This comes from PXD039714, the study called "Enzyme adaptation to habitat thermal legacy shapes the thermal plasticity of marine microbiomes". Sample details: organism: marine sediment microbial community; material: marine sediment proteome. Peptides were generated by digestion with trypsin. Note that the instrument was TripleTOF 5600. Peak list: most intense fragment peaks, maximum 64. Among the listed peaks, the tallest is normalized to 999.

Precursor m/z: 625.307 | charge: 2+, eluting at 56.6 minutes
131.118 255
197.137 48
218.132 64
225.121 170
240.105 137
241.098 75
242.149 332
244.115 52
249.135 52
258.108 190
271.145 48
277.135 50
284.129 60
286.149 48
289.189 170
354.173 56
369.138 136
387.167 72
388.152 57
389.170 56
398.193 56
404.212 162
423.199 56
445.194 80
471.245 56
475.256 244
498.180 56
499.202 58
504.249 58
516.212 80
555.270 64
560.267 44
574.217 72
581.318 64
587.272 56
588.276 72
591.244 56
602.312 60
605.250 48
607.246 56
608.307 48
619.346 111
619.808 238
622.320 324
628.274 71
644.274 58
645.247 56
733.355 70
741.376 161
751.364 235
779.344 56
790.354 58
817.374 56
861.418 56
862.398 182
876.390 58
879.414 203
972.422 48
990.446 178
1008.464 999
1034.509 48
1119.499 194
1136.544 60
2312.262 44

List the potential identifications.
{"LQEQEFADAAK": "near certain, 99%"}

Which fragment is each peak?
1008.464 y9, 242.149 b2, 622.320 y6, 475.256 y5, 751.364 y7, 879.414 y8, 1119.499 y10-17, 258.108 internal-QE, 862.398 y8-17, 990.446 y9-18, 225.121 b2-17, 289.189 y3, 404.212 y4, 733.355 y7-18, 1136.544 y10, 861.418 y8-18

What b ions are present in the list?
b2.

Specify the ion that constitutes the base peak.
The m/z 1008.464 peak is y9, meaning the last 9 residues (EQEFADAAK), charge 1+.

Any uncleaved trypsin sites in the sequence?
Missed sites: 0.

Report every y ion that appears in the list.
y3, y4, y5, y6, y7, y8, y9 and y10.